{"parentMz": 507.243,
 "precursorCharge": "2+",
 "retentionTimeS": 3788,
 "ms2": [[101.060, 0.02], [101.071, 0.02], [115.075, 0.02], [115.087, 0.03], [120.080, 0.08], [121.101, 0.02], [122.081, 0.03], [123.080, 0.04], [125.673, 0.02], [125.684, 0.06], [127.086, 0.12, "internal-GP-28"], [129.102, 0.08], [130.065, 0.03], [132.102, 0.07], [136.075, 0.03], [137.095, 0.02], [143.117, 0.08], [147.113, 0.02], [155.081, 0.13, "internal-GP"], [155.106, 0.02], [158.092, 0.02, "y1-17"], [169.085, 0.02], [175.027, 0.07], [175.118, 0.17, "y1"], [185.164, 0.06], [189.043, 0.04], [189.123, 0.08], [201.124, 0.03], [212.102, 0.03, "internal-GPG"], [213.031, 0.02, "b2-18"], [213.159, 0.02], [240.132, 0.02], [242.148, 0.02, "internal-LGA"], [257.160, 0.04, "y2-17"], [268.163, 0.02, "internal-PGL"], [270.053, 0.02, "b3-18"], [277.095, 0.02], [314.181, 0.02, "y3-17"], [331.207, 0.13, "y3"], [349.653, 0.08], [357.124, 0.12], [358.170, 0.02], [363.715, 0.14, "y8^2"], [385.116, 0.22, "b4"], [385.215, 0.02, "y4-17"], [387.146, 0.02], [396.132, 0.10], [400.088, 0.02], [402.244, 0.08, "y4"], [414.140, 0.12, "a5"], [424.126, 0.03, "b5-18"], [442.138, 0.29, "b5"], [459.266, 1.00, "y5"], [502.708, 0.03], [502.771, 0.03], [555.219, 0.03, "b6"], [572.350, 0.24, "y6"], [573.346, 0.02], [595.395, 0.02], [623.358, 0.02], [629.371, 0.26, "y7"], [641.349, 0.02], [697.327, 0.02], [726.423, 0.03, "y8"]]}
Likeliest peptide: C[Pyro-carbamidomethyl]SGPGLGAGVR
Confidence: likely

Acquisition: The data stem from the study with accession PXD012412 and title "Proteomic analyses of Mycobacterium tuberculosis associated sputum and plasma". The study's record names Mycobacterium tuberculosis and Homo sapiens. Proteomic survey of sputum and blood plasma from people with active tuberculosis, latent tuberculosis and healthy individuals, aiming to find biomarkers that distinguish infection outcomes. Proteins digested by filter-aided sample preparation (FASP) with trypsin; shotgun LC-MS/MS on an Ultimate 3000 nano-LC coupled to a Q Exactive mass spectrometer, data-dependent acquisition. Recorded for this sample: extract: FASP tryptic digest. The protein sample was treated with trypsin for digestion. MS/MS on Q Exactive, fragmentation by HCD.